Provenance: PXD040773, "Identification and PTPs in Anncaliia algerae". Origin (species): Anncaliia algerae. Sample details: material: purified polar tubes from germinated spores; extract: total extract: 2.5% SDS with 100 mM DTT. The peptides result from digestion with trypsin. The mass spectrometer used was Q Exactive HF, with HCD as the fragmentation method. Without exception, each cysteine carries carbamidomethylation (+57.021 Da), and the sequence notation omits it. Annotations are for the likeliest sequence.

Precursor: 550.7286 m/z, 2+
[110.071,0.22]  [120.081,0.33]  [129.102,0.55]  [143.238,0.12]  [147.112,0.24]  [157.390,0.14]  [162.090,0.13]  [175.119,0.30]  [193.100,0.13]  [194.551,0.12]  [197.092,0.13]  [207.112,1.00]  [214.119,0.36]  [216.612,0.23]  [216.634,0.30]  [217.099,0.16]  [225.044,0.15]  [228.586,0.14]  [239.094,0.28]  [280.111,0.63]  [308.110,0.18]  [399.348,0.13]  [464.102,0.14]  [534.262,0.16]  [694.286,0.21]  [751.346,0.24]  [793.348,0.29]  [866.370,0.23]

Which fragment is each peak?
* 147.112 = y_1
* 534.262 = y_5
* 694.286 = y_6
* 793.348 = y_7
* 308.110 = b_2
* 129.102 = y_1-H2O
* 280.111 = a_2
* 120.081 = imm F

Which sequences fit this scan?
CFVCDSNAK [firm]

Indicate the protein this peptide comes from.
proline--tRNA ligase (H312_00167, A0A059F678), residues 487 to 495.

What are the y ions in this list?
y1, y5, y6 and y7.